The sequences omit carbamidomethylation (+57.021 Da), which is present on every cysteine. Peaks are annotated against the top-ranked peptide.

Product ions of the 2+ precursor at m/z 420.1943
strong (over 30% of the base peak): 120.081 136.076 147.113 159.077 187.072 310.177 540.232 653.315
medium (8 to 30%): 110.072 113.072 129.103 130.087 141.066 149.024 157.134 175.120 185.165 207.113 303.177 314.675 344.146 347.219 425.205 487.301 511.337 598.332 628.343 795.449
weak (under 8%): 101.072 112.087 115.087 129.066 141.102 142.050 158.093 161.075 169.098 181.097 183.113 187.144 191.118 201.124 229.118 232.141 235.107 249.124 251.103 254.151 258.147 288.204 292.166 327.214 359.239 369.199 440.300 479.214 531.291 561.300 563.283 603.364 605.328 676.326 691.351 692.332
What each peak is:
mz,ion
147.113,y1
310.177,y2
425.205,y3
540.232,y4
653.315,y5
187.072,b2
129.103,y1-H2O
130.087,y1-NH3
292.166,y2-H2O
159.077,a2
201.124,internal-LD-CO
229.118,internal-LD
344.146,internal-LDD
136.076,imm(Y)
Putative IDs:
  DALDDYK (prob. 99%)
Formula: C36H54N8O15
Precursor mass error: +3.8 ppm
Share of listed intensity explained: 52%
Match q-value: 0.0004
From protein: Protein phosphatase 2C, putative (Tb06.28P18.780, Q585N1)
Protein positions: 187-193
Measured neutral mass: 838.374 Da

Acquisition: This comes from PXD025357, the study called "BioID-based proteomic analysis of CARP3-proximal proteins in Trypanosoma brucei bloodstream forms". Sample from Trypanosoma brucei. Conditions of this sample: material: cells; time: bloodstream form. Peptides were produced with trypsin as the protease. Note that the instrument was Q Exactive. Where isotope peaks gave a fragment's charge, it was converted to its singly charged m/z.